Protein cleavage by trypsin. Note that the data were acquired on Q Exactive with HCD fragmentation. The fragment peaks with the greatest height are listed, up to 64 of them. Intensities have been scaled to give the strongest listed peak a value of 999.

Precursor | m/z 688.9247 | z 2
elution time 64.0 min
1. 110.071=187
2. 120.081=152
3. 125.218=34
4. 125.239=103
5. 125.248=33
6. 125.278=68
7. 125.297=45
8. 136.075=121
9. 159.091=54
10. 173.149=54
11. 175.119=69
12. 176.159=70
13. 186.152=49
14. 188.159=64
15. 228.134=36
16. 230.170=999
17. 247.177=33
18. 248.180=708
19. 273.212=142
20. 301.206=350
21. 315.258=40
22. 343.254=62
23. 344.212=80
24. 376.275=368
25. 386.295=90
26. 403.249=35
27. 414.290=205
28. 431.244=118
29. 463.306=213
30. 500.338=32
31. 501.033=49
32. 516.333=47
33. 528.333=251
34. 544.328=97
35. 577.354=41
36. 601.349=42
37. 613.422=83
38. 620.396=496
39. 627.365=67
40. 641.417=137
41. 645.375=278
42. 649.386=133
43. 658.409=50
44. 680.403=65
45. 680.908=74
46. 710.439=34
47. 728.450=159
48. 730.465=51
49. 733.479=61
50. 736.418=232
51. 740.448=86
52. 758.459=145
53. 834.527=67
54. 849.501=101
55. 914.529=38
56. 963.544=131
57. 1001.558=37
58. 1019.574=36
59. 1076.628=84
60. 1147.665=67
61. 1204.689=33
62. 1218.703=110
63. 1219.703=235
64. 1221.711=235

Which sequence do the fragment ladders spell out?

Charge 2+ and m/z 688.9247 put the neutral mass of the precursor at 1375.835 Da.

Starting from water plus a proton (19.018), the y series reads from the C-terminus:
y1 376.275: +357.257 = K(+229.16)
y2 463.306: +87.031 = S
y3 649.386: +186.080 = W
y4 736.418: +87.032 = S
y5 849.501: +113.083 = L/I
y6 963.544: +114.043 = N
y7 1076.628: +113.084 = L/I
Remainder from the last y ion to MH+: 300.21 = A with the terminal +229.16

b fragments, read from the N-terminus, starting with one proton (1.007):
b1 301.206: +300.199 = A with the terminal +229.16
b2 414.290: +113.084 = L/I
b3 528.333: +114.043 = N
b4 641.417: +113.084 = L/I
b5 728.450: +87.033 = S
b6 914.529: +186.079 = W
b7 1001.558: +87.029 = S
Spacing between the final b ion and MH+ minus water: 357.27 = K(+229.16)

[TMT6plex]-AINLSWSK[TMT6plex], calculated mass 1375.823 Da, is the peptide that was matched. Telling L from I takes more than these masses.

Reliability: strong, 90%
Explained peaks: {"159.09": "W immonium", "230.17": "tag ion", "273.21": "a1", "301.21": "b1", "376.28": "y1", "386.30": "a2", "414.29": "b2", "463.31": "y2", "500.34": "a3", "528.33": "b3", "613.42": "a4", "641.42": "b4", "649.39": "y3", "680.40": "precursor-NH3²⁺", "680.91": "precursor-NH3²⁺ iso1", "710.44": "b5-H2O", "728.45": "b5", "736.42": "y4", "849.50": "y5", "914.53": "b6", "963.54": "y6", "1001.56": "b7", "1076.63": "y7"}